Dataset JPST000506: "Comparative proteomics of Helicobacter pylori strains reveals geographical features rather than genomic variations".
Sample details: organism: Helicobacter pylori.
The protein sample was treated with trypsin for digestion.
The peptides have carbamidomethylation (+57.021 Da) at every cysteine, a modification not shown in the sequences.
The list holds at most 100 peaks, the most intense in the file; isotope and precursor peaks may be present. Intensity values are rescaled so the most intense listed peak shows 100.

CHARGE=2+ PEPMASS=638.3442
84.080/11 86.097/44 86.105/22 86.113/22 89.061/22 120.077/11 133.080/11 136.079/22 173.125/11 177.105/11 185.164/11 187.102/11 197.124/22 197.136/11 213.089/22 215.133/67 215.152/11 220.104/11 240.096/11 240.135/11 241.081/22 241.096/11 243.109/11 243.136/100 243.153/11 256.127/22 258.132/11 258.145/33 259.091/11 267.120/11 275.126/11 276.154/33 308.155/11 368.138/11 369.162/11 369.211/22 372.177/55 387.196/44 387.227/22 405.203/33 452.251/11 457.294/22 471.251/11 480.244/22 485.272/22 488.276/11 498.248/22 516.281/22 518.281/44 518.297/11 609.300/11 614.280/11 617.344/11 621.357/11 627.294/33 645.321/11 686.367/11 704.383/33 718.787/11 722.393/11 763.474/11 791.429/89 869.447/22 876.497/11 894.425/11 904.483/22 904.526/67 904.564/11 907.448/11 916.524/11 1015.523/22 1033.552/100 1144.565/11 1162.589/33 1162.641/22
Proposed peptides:
* LEEISSVIEEK (confidence 0.99)
Mods: none; Formula: C55H94N12O22; Error: +10.4 ppm; Bonds covered: 9 of 10; From protein: ATP synthase subunit alpha (atpA, P55987); Position in protein: 6-16; Observed mass: 1274.674 Da
Peak identities:
m/z 84.080: imm K-NH3
m/z 86.097: imm L/I
m/z 241.081: int(EE-H2O)
m/z 243.136: b2+
m/z 258.145: y2-H2O+
m/z 259.091: int(EE)
m/z 276.154: y2+
m/z 372.177: b3+
m/z 387.227: int(ISSV)
m/z 405.203: y3+
m/z 518.281: y4+
m/z 617.344: y5+
m/z 686.367: y6-H2O+
m/z 704.383: y6+
m/z 791.429: y7+
m/z 904.483: y8+
m/z 1015.523: y9-H2O+
m/z 1033.552: y9+
m/z 1144.565: y10-H2O+
m/z 1162.589: y10+